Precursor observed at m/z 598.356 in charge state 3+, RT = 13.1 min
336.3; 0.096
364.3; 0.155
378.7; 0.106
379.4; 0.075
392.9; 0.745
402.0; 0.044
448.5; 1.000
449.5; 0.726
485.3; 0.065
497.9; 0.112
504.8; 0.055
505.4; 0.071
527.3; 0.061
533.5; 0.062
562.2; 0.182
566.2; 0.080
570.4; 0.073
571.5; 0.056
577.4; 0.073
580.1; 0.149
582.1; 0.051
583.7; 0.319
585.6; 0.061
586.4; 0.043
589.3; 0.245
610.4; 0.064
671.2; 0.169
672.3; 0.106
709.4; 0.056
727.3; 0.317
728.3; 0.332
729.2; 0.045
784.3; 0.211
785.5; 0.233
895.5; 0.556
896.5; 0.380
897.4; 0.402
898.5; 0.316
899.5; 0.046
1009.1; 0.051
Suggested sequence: (+229.16)-GILGTLN(+0.98)K(+229.16)STSSR
Match probability: 0.25
Competing matches: n/a
Measured neutral mass: 1792.046 Da
Assigned peaks: 336.3 b5^2+; 392.9 b6^2+; 485.3 a3; 505.4 y7^2+; 562.2 y8^2+; 570.4 b4; 671.2 b5; 784.3 b6

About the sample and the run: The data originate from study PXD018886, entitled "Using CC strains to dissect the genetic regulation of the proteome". Source species: Mus musculus. Sample details: material: liver; strain: Collaborative Cross inbred strains (mixed); mixed: 10 Collaborative Cross mice of both sexes plus pooled reference channel. Digestion was done with trypsin. Fragmentation was carried out by CID, with Orbitrap Fusion Lumos as the instrument. The fragment scans are low resolution (about ±0.5 m/z).